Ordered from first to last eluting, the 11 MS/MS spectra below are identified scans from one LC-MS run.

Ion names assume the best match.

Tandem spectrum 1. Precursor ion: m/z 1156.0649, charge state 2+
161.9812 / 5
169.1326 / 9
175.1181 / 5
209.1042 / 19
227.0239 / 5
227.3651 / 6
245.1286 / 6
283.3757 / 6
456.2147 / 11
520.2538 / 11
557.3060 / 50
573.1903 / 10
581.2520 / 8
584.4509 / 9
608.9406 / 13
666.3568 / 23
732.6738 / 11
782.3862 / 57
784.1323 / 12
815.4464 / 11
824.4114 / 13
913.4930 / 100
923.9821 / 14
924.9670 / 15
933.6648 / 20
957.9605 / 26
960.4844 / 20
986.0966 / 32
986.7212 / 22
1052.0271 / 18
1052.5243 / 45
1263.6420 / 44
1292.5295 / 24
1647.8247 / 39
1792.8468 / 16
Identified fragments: 175.12 -> y1 +R, 557.31 -> y5, 913.49 -> y8 +PMK, 1263.64 -> y12, 1647.82 -> y16, 824.41 -> y16++, 1052.03 -> y21++, 209.10 -> b2 +AH, 520.25 -> b5 +PVD
Likeliest peptide: AHPVDGSPATDGGHVPMKPSPTR, very likely
Modified residues: none | Molecular formula: C98H155N31O32S | Precursor mass error: -1.0 ppm | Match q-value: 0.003

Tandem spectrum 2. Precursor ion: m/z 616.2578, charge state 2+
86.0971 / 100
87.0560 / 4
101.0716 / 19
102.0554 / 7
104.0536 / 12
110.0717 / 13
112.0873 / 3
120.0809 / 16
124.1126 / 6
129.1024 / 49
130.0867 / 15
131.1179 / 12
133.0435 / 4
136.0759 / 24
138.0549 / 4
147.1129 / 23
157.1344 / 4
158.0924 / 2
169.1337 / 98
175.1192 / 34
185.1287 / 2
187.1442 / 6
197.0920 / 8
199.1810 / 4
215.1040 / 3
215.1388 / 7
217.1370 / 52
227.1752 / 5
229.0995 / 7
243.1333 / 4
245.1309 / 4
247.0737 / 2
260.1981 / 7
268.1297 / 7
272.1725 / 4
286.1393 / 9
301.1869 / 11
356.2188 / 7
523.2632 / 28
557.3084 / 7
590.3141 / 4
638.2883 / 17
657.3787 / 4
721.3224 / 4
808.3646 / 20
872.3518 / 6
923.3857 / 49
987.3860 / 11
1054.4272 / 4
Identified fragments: 175.12 -> y1 +R, 523.26 -> y4 +SFN, 638.29 -> y5 +D, 872.35 -> y7 +SM(ox), 987.39 -> y8 +D, 245.13 -> b2 +LM, 158.09 -> y1-NH3, 721.32 -> y6-CH4SO, 923.39 -> y8-CH4SO, 1054.43 -> y9-CH4SO, 217.14 -> a2, 86.10 -> imm(L/I), 87.06 -> imm(N), 104.05 -> imm(M), 112.09 -> imm(R-NH3), 120.08 -> imm(F)
Likeliest peptide: LMDSM(ox)DSFNR, near certain
Modified residues: oxidation on M5 | Molecular formula: C49H78N14O19S2 | Precursor mass error: +0.1 ppm | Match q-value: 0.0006 | Source protein: Syntaxin-121 (SYP121, Q9ZSD4) | Organism: Arabidopsis thaliana

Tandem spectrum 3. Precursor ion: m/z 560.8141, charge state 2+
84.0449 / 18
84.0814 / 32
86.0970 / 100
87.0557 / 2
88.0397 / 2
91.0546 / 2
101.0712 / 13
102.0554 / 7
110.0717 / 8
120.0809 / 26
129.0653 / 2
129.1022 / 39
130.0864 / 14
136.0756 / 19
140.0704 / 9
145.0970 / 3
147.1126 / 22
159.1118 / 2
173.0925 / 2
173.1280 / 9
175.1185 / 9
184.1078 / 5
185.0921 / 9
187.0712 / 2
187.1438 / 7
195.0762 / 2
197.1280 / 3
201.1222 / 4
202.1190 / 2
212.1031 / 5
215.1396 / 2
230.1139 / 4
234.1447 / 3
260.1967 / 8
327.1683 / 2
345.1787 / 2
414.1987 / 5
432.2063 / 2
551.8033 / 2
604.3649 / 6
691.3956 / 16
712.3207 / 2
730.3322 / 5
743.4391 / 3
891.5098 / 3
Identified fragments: 147.11 -> y1 +K, 260.20 -> y2 +I, 604.36 -> y6, 691.40 -> y7 +S, 891.51 -> y9 +SL, 230.11 -> b2 +QT, 129.10 -> y1-H2O, 130.09 -> y1-NH3, 212.10 -> b2-H2O, 730.33 -> b8-H2O, 101.07 -> a1, 202.12 -> a2, 551.80 -> prec-H2O++, 173.13 -> int(SL-CO), 201.12 -> int(SL), 345.18 -> int(LSSG), 84.04 -> imm(Q-NH3), 84.08 -> imm(K-NH3), 86.10 -> imm(L/I)
Likeliest peptide: QTSLSSGSLIK, near certain
Modified residues: none | Molecular formula: C47H85N13O18 | Precursor mass error: +0.1 ppm | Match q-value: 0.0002 | Source protein: Hexokinase-1 (HXK1, Q42525) | Organism: Arabidopsis thaliana

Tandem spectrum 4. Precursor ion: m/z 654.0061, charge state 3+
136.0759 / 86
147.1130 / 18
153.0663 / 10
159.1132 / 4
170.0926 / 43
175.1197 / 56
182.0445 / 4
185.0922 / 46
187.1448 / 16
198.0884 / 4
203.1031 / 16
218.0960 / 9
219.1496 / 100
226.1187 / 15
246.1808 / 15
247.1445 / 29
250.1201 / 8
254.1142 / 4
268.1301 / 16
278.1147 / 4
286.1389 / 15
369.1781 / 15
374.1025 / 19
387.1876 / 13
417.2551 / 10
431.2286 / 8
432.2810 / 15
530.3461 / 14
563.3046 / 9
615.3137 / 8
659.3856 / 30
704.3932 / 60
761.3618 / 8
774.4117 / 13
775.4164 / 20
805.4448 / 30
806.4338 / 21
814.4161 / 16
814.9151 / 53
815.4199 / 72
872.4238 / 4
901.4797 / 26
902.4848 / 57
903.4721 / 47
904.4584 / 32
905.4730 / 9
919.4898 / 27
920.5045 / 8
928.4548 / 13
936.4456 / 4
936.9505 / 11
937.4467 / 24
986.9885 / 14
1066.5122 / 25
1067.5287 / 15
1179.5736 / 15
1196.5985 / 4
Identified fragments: 147.11 -> y1 +K, 246.18 -> y2 +V, 432.28 -> y4 +SV, 704.39 -> y7 +GSQ, 805.44 -> y8 +T, 919.49 -> y9 +N, 1196.60 -> y11 +NY, 247.14 -> b2 +FV, 901.48 -> y9-H2O, 1179.57 -> y11-NH3, 431.23 -> b4-H2O, 219.15 -> a2, 136.08 -> imm(Y)
Likeliest peptide: FVTTTTINYNTGSQSVVK, very likely
Modified residues: none | Molecular formula: C86H138N22O30 | Precursor mass error: +0.8 ppm | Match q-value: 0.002

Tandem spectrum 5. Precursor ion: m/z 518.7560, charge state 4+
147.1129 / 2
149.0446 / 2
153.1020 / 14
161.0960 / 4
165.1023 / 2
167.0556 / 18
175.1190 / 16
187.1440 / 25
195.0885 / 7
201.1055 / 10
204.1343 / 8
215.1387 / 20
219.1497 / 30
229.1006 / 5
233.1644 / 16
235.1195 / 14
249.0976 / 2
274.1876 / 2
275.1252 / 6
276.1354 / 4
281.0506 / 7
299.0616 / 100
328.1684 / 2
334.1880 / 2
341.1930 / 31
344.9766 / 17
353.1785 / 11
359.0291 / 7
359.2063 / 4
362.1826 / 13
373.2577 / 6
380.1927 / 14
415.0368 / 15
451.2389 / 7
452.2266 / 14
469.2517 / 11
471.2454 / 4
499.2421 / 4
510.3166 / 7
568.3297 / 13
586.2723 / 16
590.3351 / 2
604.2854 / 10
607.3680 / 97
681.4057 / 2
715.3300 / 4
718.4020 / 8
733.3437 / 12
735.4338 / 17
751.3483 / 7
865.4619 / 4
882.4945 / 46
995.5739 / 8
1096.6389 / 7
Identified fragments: 147.11 -> y1 +K, 204.13 -> y2 +G, 341.19 -> y3 +H, 469.25 -> y4 +Q, 681.41 -> y6 +LV, 451.24 -> y4-H2O, 452.23 -> y4-NH3, 865.46 -> y8-NH3, 219.15 -> a2
Likeliest peptide: VFLDC(cam)MHTSVSNLVQHGK, very likely
Modified residues: carbamidomethylation on C5 | Molecular formula: C89H142N26O27S2 | Precursor mass error: -1.5 ppm | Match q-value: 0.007
Likely interfering peptide: EIHHSFPMTLFQPHVVR, 4+, precursor 519.52. Ions: 175.12 -> y1, 274.19 -> y2, 373.26 -> y3, 380.19 -> b3, 510.32 -> y4, 604.29 -> b5, 607.37 -> y5, 751.35 -> b6, 882.49 -> y7, 995.57 -> y8

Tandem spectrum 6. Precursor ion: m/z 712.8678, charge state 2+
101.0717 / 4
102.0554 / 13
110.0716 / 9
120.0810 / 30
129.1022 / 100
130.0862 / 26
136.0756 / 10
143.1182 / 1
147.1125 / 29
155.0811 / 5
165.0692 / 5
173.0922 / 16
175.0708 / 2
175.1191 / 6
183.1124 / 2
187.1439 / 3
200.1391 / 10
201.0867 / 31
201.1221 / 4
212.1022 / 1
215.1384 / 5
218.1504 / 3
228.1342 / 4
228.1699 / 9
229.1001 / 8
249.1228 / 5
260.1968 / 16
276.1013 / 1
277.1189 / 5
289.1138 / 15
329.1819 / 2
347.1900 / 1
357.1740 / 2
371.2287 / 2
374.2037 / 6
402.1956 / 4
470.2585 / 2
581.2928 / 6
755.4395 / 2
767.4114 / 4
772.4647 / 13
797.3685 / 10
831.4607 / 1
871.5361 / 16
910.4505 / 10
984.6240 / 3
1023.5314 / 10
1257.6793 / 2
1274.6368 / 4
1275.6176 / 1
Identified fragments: 147.11 -> y1 +K, 218.15 -> y2 +A, 347.19 -> y3 +E, 581.29 -> y5 +SF, 797.37 -> y7 +SE, 910.45 -> y8 +L, 1023.53 -> y9 +L, 175.07 -> b2 +SS, 289.11 -> b3 +N, 402.20 -> b4 +I, 129.10 -> y1-H2O, 130.09 -> y1-NH3, 200.14 -> y2-H2O, 201.12 -> y2-NH3, 329.18 -> y3-H2O, 374.20 -> a4, 102.06 -> imm(E), 120.08 -> imm(F)
Likeliest peptide: SSNILLSESFEAK, near certain
Modified residues: none | Molecular formula: C62H101N15O23 | Precursor mass error: +1.1 ppm | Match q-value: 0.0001 | Source protein: Probable inactive receptor kinase At5g16590 (At5g16590, Q9FMD7) | Organism: Arabidopsis thaliana

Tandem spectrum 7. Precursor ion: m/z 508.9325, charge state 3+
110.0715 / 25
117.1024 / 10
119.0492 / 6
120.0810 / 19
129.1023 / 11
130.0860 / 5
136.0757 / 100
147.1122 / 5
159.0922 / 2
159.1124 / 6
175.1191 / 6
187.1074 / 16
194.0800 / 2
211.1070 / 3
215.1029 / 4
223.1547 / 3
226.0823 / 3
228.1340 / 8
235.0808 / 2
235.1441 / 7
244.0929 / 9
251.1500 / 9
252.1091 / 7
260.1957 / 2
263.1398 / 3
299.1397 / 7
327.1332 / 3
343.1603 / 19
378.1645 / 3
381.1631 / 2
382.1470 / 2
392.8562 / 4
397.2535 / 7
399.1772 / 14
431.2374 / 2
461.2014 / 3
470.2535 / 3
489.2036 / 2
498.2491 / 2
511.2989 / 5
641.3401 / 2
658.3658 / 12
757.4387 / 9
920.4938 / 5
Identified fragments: 147.11 -> y1 +K, 260.20 -> y2 +L, 397.25 -> y3 +H, 511.30 -> y4 +N, 658.37 -> y5 +F, 757.44 -> y6 +V, 920.49 -> y7 +Y, 228.13 -> b2 +VQ, 343.16 -> b3 +D, 129.10 -> y1-H2O, 130.09 -> y1-NH3, 641.34 -> y5-NH3, 211.11 -> b2-NH3, 187.11 -> int(DV-CO), 215.10 -> int(DV), 223.15 -> int(HL-CO), 235.14 -> int(VY-CO), 244.09 -> int(QD), 251.15 -> int(HL), 252.11 -> int(NH), 263.14 -> int(VY), 299.14 -> int(YY-CO), 327.13 -> int(YY), 378.16 -> int(DVY), 399.18 -> int(FNH), 110.07 -> imm(H), 120.08 -> imm(F), 136.08 -> imm(Y)
Likeliest peptide: VQDVYYVFNHLK, near certain
Modified residues: none | Molecular formula: C73H105N17O19 | Precursor mass error: -1.0 ppm | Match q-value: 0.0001

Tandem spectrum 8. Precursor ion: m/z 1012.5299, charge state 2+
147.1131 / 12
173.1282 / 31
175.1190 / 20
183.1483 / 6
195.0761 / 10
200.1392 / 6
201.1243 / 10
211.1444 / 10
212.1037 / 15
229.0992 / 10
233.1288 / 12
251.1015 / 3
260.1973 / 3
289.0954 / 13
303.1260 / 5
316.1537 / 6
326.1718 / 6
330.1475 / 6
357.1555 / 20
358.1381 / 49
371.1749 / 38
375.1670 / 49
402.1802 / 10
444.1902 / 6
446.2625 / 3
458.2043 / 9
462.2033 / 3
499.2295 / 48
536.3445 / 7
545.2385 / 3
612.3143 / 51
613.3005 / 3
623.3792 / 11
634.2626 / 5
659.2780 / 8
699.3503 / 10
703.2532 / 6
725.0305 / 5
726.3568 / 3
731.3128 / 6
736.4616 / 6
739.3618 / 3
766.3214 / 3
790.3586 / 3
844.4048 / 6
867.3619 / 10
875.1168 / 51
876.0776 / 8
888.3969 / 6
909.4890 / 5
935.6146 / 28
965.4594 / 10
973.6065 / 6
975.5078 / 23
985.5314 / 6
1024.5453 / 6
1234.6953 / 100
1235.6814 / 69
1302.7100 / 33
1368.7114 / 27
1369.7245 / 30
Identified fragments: 147.11 -> y1 +K, 260.20 -> y2 +L, 536.34 -> y4 +YI, 623.38 -> y5 +S, 736.46 -> y6 +I, 1024.55 -> y8 +C(cam)Q, 1234.70 -> y10 +PI, 212.10 -> b2 +NP, 375.17 -> b3 +Y, 462.20 -> b4 +S, 195.08 -> b2-NH3, 357.16 -> b3-H2O, 358.14 -> b3-NH3, 444.19 -> b4-H2O, 659.28 -> b6-H2O, 371.17 -> int(PIC(cam)), 402.18 -> int(IC(cam)Q), 612.31 -> int(PIC(cam)QI), 699.35 -> int(PIC(cam)QIS)
Likeliest peptide: NPYSQSIPIC(cam)QISYILK, near certain
Modified residues: carbamidomethylation on C10 | Molecular formula: C92H146N22O27S | Precursor mass error: +0.2 ppm | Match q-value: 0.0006

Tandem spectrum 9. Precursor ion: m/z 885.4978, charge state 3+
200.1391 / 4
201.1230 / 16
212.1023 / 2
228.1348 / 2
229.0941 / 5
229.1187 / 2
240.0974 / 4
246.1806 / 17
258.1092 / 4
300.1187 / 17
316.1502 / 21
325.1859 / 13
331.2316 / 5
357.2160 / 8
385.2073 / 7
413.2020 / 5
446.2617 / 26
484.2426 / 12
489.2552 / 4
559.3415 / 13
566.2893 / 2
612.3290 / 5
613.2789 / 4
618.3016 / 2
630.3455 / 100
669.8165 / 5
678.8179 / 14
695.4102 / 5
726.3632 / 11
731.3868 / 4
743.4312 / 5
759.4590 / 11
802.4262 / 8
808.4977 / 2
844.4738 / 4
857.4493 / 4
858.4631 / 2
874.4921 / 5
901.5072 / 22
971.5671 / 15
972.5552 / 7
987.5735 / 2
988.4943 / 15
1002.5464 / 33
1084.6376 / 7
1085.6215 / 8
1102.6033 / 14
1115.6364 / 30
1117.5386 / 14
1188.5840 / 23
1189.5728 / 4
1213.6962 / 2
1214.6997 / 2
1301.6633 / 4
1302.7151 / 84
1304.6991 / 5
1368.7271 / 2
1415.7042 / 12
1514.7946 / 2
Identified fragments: 331.23 -> y3 +LAK, 446.26 -> y4 +D, 630.35 -> y6 +PS, 743.43 -> y7 +I, 844.47 -> y8 +T, 901.51 -> y9 +G, 1002.55 -> y10 +T, 1115.64 -> y11 +L, 1214.70 -> y12 +V, 325.19 -> b3 +LPN, 695.41 -> b6 +LKE, 808.50 -> b7 +L, 971.57 -> b8 +Y, 1084.64 -> b9 +L, 200.14 -> y2-H2O, 201.12 -> y2-NH3, 612.33 -> y6-H2O, 212.10 -> int(PN), 228.13 -> int(NL), 229.09 -> int(NN), 229.12 -> int(DL), 300.12 -> int(PSD), 316.15 -> int(SDL), 413.20 -> int(IPSD), 484.24 -> int(PSDLA)
Likeliest peptide: LPNLKELYLQNNVLTGTIPSDLAK, near certain
Modified residues: none | Molecular formula: C120H200N30O37 | Precursor mass error: +0.9 ppm | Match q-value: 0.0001

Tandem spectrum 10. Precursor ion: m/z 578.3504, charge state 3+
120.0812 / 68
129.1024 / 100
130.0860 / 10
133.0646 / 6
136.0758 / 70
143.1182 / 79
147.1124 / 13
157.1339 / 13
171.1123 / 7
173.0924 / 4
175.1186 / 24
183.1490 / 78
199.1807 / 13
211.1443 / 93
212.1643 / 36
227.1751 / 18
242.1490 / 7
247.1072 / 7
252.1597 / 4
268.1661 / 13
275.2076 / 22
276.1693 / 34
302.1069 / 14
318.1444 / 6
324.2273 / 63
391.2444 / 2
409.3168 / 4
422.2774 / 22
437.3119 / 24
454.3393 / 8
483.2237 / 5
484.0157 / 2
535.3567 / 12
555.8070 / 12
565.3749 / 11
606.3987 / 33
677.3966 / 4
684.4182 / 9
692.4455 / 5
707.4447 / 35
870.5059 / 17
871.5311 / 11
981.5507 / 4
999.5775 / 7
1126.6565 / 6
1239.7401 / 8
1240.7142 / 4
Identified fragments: 147.11 -> y1 +K, 275.21 -> y2 +K, 422.28 -> y3 +F, 535.36 -> y4 +L, 606.40 -> y5 +A, 707.44 -> y6 +T, 870.51 -> y7 +Y, 171.11 -> b2 +GL, 268.17 -> b3 +P, 129.10 -> y1-H2O, 130.09 -> y1-NH3, 981.55 -> y8-NH3, 143.12 -> a2, 324.23 -> int(LPL), 437.31 -> int(LPLL), 120.08 -> imm(F), 136.08 -> imm(Y)
Likeliest peptide: GLPLLLQQYTALFKK, near certain
Modified residues: none | Molecular formula: C84H137N19O20 | Precursor mass error: +0.4 ppm | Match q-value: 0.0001

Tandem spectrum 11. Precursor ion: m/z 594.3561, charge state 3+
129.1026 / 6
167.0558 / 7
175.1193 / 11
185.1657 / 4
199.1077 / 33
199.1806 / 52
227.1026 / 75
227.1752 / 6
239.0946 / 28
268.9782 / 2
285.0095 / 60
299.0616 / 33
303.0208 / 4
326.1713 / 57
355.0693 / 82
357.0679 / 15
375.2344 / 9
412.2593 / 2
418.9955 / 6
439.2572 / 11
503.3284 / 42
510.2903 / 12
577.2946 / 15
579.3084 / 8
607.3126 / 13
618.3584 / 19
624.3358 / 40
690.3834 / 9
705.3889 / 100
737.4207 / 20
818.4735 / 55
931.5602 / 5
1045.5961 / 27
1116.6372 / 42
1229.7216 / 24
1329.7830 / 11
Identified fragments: 503.33 -> y4, 618.36 -> y5 +D, 705.39 -> y6 +S, 818.47 -> y7 +L, 931.56 -> y8 +I, 1045.60 -> y9 +N, 1116.64 -> y10 +A, 1229.72 -> y11 +L, 227.18 -> b2 +II, 129.10 -> y1-H2O, 199.18 -> a2, 326.17 -> int(PEV), 439.26 -> int(IPEV), 510.29 -> int(PEVLA), 624.34 -> int(PEVLAN)
Likeliest peptide: IIPEVLANILSDSLRK, near certain
Modified residues: none | Molecular formula: C80H141N21O24 | Precursor mass error: +0.4 ppm | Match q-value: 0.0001

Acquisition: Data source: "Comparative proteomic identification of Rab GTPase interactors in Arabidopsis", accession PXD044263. The biological material was derived from Arabidopsis thaliana. The study sought candidate interactors of post-Golgi Rab GTPases in Arabidopsis roots. GFP-tagged RAB-A5c, RAB-A2a and RAB-G3f were pulled down with anti-GFP beads from crosslinked microsomes, with untagged wild-type Col-0 plants as control, about three replicates per line. Interactor lists were ranked by comparing the proteomes. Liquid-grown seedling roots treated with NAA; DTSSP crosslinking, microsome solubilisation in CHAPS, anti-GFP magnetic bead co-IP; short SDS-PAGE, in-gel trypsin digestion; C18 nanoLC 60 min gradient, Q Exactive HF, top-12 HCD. Sample conditions: strain: Col-0; material: roots; treatment: naphthyl acetic acid; dose: 5 µM; time: 3 days after treatment (17 days growth); medium: 0.3x Murashige and Skoog, 1% sucrose, liquid; extract: anti-GFP co-immunoprecipitation of crosslinked microsomes. Proteolytic enzyme: trypsin.